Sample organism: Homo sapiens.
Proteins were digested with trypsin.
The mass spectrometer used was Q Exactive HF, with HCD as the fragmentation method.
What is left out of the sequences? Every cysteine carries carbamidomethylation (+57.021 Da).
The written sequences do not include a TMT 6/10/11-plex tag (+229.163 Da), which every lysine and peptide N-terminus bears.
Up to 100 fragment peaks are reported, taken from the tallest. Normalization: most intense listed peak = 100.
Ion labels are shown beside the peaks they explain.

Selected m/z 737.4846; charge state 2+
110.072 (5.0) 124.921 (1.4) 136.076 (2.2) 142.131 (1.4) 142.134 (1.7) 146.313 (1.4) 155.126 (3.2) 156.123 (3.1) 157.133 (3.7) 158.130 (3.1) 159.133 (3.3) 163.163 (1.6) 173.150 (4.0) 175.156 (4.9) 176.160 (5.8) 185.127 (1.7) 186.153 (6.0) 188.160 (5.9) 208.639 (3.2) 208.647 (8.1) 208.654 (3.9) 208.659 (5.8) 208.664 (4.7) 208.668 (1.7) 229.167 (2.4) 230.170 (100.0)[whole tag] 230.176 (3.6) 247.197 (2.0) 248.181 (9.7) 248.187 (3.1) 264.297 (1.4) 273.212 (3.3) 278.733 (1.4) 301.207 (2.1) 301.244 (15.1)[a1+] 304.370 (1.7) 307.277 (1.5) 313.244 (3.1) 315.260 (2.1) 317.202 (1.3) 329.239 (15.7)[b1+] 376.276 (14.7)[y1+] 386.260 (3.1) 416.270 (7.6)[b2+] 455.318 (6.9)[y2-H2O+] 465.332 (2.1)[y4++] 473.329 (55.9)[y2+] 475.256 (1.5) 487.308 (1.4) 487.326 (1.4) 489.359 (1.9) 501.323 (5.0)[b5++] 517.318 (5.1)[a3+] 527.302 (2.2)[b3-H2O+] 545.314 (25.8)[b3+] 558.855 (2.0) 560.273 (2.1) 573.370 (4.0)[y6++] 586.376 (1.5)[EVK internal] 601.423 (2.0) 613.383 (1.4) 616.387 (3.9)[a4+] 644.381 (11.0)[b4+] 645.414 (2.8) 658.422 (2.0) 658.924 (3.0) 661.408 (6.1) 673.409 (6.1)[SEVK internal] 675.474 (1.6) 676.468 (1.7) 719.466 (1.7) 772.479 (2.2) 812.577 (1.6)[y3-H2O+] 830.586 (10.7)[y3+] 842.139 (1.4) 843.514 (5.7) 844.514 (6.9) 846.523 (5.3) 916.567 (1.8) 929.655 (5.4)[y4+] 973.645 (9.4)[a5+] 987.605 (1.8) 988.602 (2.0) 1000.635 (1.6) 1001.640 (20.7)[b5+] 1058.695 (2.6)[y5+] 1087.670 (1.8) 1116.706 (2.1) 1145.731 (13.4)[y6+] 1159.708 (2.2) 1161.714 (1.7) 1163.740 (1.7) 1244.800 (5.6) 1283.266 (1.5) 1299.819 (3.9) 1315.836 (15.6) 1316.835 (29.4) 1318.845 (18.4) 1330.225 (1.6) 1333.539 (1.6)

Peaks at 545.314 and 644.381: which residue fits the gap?
The two peaks differ by 99.067; this matches valine (V), residue mass 99.068.

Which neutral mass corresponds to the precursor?
1472.955 Da, i.e. (m/z − 1.00728) × 2.

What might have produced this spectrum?
1. VSEVKPK: high, 99%

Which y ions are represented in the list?
y1, y2, y3, y4, y5 and y6.

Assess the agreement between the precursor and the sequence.
Taking 737.4840 as the calculated m/z, the error equals +0.8 ppm.

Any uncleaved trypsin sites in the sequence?
Missed sites: 0.